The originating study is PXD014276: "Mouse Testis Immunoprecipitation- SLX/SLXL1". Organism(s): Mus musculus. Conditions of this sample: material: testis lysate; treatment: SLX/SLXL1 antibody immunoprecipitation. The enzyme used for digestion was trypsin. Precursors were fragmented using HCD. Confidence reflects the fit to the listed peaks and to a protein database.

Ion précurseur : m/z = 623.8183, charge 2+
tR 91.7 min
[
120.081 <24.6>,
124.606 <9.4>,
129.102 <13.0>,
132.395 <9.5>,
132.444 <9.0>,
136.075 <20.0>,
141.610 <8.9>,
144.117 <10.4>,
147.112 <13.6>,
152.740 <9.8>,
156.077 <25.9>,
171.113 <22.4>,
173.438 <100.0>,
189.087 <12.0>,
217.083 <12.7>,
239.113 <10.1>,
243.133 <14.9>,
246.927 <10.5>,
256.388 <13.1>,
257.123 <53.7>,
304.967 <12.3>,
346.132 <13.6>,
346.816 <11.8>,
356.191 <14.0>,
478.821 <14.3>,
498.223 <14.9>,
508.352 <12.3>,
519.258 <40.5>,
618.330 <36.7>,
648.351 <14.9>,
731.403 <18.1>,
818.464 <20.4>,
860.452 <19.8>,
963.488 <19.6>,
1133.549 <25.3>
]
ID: IGSEELVYVTH - very high
Formula: C56H87N13O19
Mass error: -1.7 ppm
Cleavages seen: 9 of 10
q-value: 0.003
From protein: Tudor domain-containing protein 6 (Tdrd6, P61407)
Species: Mus musculus
Specificity: one end was not made by the enzyme
Residues the ladder does not order: S3-E4
Peaks accounted for: 136.08 [Imm-Y] | 156.08 [y1] | 171.11 [b2] | 189.09 [int SE-28] | 217.08 [int SE] | 239.11 [y2-18] | 243.13 [int EL] | 257.12 [y2] | 356.19 [y3] | 498.22 [b5-18] | 519.26 [y4] | 618.33 [y5] | 731.40 [y6] | 860.45 [y7] | 1133.55 [y10]